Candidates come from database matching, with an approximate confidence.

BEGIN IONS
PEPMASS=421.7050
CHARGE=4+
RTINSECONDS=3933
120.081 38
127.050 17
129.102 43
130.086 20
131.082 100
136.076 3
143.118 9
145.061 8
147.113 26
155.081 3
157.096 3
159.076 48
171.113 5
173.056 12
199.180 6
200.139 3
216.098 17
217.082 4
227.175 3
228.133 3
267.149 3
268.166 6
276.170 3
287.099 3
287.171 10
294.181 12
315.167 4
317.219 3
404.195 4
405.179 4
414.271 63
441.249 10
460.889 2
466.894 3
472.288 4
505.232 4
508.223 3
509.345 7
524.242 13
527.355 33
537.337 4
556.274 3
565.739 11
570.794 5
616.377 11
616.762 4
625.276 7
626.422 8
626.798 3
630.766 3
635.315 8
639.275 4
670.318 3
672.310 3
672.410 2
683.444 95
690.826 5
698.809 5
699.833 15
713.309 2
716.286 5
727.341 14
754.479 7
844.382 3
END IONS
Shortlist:
  LGDEEREKGNDFFK | possible, 50%
  IGDEEREKGNDFFK | possible, 50%
Measured neutral mass: 1682.791 Da
Matched peaks for the leading candidate: 129.102 [y1-H2O], 120.081 [imm. F], 147.113 [y1], 130.086 [y1-NH3], 699.833 [y11 2+], 727.341 [y6], 524.242 [y13 3+], 294.181 [y2], 441.249 [y3], 143.118 [a2], 635.315 [y10 2+], 171.113 [b2], 690.826 [y11-H2O 2+], 570.794 [y9 2+], 505.232 [y12 3+], 626.798 [y10-NH3 2+], 287.099 [int(GND)], 670.318 [y5], 276.170 [y2-H2O], 556.274 [y4], 466.894 [y11 3+]
Further peaks fit a co-eluting peptide: SAGVLPGIK (2+), giving 159.076 [b2], 216.098 [b3], 315.167 [b4], 317.219 [y3], 414.271 [y4], 527.355 [y5], 626.422 [y6], 683.444 [y7], 754.479 [y8]

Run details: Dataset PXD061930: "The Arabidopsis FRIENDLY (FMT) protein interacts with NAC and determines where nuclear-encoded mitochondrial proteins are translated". The sample was taken from Arabidopsis thaliana. Experimental condition: material: seedlings; time: 8 days growth, 6 h biotin labelling; medium: liquid medium; extract: streptavidin-purified biotinylated proteins, on-bead trypsin digest. Proteins were proteolysed with trypsin. Instrument used: Q Exactive Plus.